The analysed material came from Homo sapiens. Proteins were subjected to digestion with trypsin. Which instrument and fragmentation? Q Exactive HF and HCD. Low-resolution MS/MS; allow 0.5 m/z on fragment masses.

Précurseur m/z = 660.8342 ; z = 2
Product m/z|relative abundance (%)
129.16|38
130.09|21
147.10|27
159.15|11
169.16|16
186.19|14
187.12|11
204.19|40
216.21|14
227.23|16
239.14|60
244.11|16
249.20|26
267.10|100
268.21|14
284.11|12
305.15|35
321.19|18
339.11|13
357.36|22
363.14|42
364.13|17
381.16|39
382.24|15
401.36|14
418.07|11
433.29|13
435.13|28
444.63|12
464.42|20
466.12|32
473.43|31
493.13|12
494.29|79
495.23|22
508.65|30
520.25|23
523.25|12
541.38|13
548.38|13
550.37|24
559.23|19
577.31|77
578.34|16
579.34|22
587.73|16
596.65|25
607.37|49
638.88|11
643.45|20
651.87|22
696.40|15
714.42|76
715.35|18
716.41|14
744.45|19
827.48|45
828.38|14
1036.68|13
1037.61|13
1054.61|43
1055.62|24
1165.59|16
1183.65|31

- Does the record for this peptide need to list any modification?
  Nope.

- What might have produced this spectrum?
  HENIIHGSGATGK
Estimated probability: 0.99

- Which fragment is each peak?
  129.16 [y(1)-H2O], 147.10 [y(1)], 186.19 [y(2)-H2O], 204.19 [y(2)], 239.14 [a(2)], 249.20 [b(2)-H2O], 267.10 [b(2)], 305.15 [y(3)], 363.14 [b(3)-H2O], 381.16 [b(3)], 401.36 [b(7)++], 433.29 [y(5)], 473.43 [b(9)++], 494.29 [b(4)], 495.23 [b(4) isotope], 520.25 [y(6)], 577.31 [y(7)], 578.34 [y(7) isotope], 579.34 [a(5)], 607.37 [b(5)], 651.87 [precursor-H2O++], 696.40 [y(8)-H2O], 714.42 [y(8)], 715.35 [y(8) isotope], 744.45 [b(6)], 827.48 [y(9)], 828.38 [y(9) isotope], 1037.61 [y(11)-NH3], 1054.61 [y(11)], 1055.62 [y(11) isotope], 1165.59 [y(12)-H2O], 1183.65 [y(12)]

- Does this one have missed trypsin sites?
  No site was missed.

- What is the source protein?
  Quinone oxidoreductase (CRYZ, Q08257), residues 312 to 324.